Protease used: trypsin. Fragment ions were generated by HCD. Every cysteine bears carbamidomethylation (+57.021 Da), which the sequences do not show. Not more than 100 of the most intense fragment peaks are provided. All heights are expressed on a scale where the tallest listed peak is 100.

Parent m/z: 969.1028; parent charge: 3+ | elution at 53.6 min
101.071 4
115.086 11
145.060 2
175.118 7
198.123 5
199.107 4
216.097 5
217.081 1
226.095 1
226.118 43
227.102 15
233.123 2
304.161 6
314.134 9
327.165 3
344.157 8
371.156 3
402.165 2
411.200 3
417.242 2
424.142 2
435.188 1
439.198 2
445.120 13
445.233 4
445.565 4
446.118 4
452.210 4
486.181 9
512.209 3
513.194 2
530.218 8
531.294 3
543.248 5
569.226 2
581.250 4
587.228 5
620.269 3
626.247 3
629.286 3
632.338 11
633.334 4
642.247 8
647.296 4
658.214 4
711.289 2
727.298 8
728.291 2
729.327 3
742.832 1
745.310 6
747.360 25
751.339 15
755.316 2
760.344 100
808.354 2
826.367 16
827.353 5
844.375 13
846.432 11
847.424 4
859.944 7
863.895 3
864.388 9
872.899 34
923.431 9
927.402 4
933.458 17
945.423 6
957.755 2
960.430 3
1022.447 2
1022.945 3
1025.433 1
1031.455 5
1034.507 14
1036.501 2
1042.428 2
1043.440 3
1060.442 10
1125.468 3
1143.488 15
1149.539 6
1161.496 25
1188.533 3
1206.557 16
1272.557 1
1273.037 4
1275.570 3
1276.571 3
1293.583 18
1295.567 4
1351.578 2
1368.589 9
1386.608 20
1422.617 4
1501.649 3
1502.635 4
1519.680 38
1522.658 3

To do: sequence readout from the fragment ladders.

Charge 3+ and m/z 969.1028 put the neutral mass of the precursor at 2904.287 Da.

Starting from water plus a proton (19.018), the y series reads from the C-terminus:
y1 175.118: +156.100 = R
y2 304.161: +129.043 = E
y3 417.242: +113.081 = L/I
y5 632.338: +215.096 = maybe N + T, or Q + S; order not shown
y6 747.360: +115.022 = D
y7 846.432: +99.072 = V
y8 933.458: +87.026 = S
y9 1034.507: +101.049 = T
y10 1149.539: +115.032 = D
y11 1206.557: +57.018 = G
y12 1293.583: +87.026 = S
y13 1422.617: +129.034 = E
y14 1519.680: +97.063 = P
Beyond the last y ion, up to the whole peptide (MH+): 1385.61 = a gap that this step does not resolve

Stepping through the b ions from the N-terminus, beginning from a proton (1.007):
b2 145.060: +144.053 = maybe G + S; order not shown
b3 216.097: +71.037 = A
b4 344.157: +128.060 = Q
b(n) 530.218: +186.061 = maybe W, or A + D, or E + G; order not shown
b(n) 745.310: +215.092 = maybe N + T, or Q + S; order not shown
b(n) 844.375: +99.065 = V
b(n) 945.423: +101.048 = T
b(n) 1060.442: +115.019 = D
b(n) 1161.496: +101.054 = T
b(n) 1386.608: +225.112 = maybe P + Q; order not shown

Combined: (144.053 Da)AQ(186.061 Da)(215.092 Da)VTDT(225.112 Da)PESGDTSVD(215.096 Da)LER. These steps give only the mass of each gap. Read L as L or I.

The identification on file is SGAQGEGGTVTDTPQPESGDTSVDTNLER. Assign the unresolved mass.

144.053: SG, 144.053 by calculation
186.061: GE, 186.064 by calculation
215.092: GGT, 215.091 by calculation
225.112: PQ, 225.111 by calculation
215.096: TN, 215.091 by calculation
Peptide mass: 2904.286 Da (calculated).

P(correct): 99%
Matched peaks: {"y(14)++": 760.344, "int PQ": 226.118, "y(14)": 1519.680, "y(16)++": 872.899, "y(6)": 747.360, "b(13)": 1161.496, "b(15)": 1386.608, "y(12)": 1293.583, "y(8)": 933.458, "b(10)-H2O": 826.367, "y(11)": 1206.557, "y(14)-H2O++": 751.339, "b(13)-H2O": 1143.488, "int PE": 227.102, "y(9)": 1034.507, "b(10)": 844.375, "y(7)": 846.432, "y(5)": 632.338, "b(12)": 1060.442, "int PESGD": 486.181, "y(16)-NH3++": 864.388, "int DTP": 314.134, "y(17)++": 923.431, "b(15)-H2O": 1368.589, "b(4)": 344.157, "b(9)-H2O": 727.298, "b(6)": 530.218, "y(1)": 175.118, "b(11)": 945.423, "y(10)": 1149.539, "b(9)": 745.310, "y(2)": 304.161, "b(10)-NH3": 827.353, "int PESGDT": 587.228, "int PQ-CO": 198.123, "b(3)": 216.097, "y(19)++": 1031.455, "y(12)++": 647.296, "int TP": 199.107, "y(13)": 1422.617, "int PQPE": 452.210, "immonium Q": 101.071, "y(19)-NH3++": 1022.945, "b(6)-H2O": 512.209, "y(23)++": 1188.533, "y(16)-H2O++": 863.895, "b(8)-H2O": 626.247, "y(12)-NH3": 1276.571, "int TPQ": 327.165, "int PESG": 371.156, "y(12)-H2O": 1275.570, "y(19)-H2O++": 1022.447, "y(3)": 417.242, "b(7)-H2O": 569.226, "b(6)-NH3": 513.194, "b(2)": 145.060, "b(12)-H2O": 1042.428, "y(25)-H2O++": 1272.557, "int TD": 217.081}